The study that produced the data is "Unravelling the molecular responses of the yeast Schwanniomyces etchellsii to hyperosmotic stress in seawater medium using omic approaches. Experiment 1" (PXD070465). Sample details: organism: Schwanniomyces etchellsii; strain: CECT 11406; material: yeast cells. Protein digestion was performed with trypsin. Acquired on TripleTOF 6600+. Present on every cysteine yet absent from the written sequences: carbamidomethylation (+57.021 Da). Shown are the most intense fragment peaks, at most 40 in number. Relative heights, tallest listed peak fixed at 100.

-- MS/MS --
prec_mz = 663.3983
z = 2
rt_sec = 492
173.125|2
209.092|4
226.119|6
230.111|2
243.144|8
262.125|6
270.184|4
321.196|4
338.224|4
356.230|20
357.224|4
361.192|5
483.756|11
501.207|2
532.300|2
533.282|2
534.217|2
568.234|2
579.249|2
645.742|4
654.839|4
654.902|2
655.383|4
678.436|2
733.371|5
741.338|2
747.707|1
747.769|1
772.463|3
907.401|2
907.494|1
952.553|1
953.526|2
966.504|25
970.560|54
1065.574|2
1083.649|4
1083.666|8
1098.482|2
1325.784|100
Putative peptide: NKIPTKENIIR
Posterior probability: 90%
Mods: none
Precursor mass error: -0.5 ppm
Share of listed intensity explained: 62%
Bond coverage: 3 of 10
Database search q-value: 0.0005
Matched peaks: b(2)-17 at 226.119, b(2) at 243.144, b(3) at 356.230, y(6) at 772.463, b(8)-18 at 907.494, y(8)-18 at 952.553, y(8)-17 at 953.526, y(8) at 970.560, y(9) at 1083.649, precursor at 1325.784